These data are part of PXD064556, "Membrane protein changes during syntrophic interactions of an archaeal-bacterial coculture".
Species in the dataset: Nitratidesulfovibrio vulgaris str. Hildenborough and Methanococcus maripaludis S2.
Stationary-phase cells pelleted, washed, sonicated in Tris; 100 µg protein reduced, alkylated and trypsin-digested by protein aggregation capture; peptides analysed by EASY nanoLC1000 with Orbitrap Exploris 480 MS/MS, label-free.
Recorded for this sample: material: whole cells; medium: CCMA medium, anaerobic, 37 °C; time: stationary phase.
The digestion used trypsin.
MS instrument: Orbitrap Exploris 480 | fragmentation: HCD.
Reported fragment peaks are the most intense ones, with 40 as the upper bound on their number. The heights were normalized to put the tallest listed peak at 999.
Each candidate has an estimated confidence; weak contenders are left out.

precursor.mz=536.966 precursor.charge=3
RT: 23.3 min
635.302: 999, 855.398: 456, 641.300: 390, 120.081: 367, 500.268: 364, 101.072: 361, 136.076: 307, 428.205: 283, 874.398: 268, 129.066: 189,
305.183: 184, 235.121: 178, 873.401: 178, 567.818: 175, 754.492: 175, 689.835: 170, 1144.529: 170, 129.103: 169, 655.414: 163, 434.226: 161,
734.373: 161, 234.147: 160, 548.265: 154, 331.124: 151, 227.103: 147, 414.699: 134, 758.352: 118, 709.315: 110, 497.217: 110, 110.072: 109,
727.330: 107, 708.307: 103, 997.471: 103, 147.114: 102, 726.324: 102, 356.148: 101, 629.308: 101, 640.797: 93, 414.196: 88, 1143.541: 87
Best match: KTQIIAVPEEPMPR
Conf.: 90%
PTMs: none
Calculated monoisotopic mass: 1607.8705 Da
Intensity explained: 26%
Cleavages seen: 5 of 13
Protein match: Uncharacterized protein (DVU_0965, Q72DG4)
Species: Nitratidesulfovibrio vulgaris
Fragment annotation: 101.072 is imm. Q; 356.148 is int PEE; 428.205 is y7²⁺; 500.268 is y4; 629.308 is y5; 655.414 is b6; 754.492 is b7; 758.352 is y6; 855.398 is y7
Probably co-isolated: GATPHFDFVSNEASK, charge 3, m/z 536.26; its peaks: 129.066 is b2; 147.114 is y1; 234.147 is y2; 305.183 is y3; 434.226 is y4; 548.265 is y5; 635.302 is y6; 726.324 is b7; 734.373 is y7